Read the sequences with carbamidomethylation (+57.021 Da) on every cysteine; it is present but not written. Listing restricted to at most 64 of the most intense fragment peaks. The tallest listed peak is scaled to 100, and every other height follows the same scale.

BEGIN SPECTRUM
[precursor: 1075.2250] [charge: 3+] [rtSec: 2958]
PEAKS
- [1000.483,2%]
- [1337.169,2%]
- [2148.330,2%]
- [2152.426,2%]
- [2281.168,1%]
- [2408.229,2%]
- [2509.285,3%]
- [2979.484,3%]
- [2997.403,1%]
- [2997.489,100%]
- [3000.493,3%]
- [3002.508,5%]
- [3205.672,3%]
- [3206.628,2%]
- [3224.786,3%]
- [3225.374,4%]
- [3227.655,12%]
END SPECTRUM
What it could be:
#1 LIPNNYTGAYTLNGGGACPSLTQPIKFEVK 60%
#2 something else 40%
Precursor neutral mass: 3222.653 Da
Fragment assignments:
y23: 2408.229
y24: 2509.285
y28: 2997.489
y28-H2O: 2979.484

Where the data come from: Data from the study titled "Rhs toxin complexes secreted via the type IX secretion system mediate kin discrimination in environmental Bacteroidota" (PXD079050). The analysed material came from Chryseobacterium nematophagum. Sample details: material: culture supernatant (secreted proteins); time: overnight culture; extract: TCA precipitation. Proteins were digested with trypsin. The instrument was timsTOF HT.